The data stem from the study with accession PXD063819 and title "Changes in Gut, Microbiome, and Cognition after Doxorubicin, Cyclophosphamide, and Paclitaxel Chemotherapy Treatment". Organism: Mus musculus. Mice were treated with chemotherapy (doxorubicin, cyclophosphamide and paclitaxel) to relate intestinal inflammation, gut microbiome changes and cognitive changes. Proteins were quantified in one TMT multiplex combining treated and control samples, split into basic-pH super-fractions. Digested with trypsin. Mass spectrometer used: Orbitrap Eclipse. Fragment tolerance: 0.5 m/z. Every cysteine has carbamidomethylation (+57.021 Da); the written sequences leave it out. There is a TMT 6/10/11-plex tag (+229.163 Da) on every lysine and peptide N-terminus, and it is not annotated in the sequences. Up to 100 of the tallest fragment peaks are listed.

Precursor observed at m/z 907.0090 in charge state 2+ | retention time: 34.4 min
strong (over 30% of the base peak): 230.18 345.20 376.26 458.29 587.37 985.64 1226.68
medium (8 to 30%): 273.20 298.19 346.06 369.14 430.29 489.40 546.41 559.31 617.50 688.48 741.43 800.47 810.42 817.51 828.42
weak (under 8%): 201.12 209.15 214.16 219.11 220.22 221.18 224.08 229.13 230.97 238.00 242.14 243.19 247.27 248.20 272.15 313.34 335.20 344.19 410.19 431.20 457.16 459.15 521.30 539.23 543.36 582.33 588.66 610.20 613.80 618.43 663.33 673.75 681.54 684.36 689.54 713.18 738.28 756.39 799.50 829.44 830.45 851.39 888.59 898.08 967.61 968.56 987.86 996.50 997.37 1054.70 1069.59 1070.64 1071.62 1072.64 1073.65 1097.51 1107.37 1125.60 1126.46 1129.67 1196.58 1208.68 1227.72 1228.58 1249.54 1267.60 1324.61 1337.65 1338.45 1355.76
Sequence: DIEPGSPAEAAGLK
Assignment confidence: confident, 99%
Other contenders: none in contention
Precursor mass error: -0.0 ppm | Backbone bonds with an ion: 13 of 13 | From protein: Na(+)/H(+) exchange regulatory cofactor NHE-RF3 (Pdzk1, Q9JIL4) | Location: 270-283 | Protein's organism: Mus musculus | Precursor neutral mass: 1812.003 Da | Residues whose order the peaks leave open: none
Marked peaks: {"b1": 345.20, "y1": 376.26, "a2": 430.29, "b2": 458.29, "b2 M+1": 459.15, "y2": 489.40, "y3": 546.41, "a3": 559.31, "b3": 587.37, "y4": 617.50, "y4 M+1": 618.43, "b4": 684.36, "y5": 688.48, "y5 M+1": 689.54, "b5": 741.43, "y6-H2O": 799.50, "a6 or y6-NH3": 800.47, "b6-H2O": 810.42, "y6": 817.51, "b6": 828.42, "b6 M+1": 829.44, "y7": 888.59, "p-H2O++": 898.08, "y8-H2O": 967.61, "y8": 985.64, "b8": 996.50, "y9": 1072.64, "y9 M+1": 1073.65, "b9": 1125.60, "b9 M+1": 1126.46, "y10": 1129.67, "b10": 1196.58, "y11-H2O": 1208.68, "y11": 1226.68, "y11 M+1": 1227.72, "b11": 1267.60, "b12": 1324.61, "y12-H2O": 1337.65, "y12": 1355.76}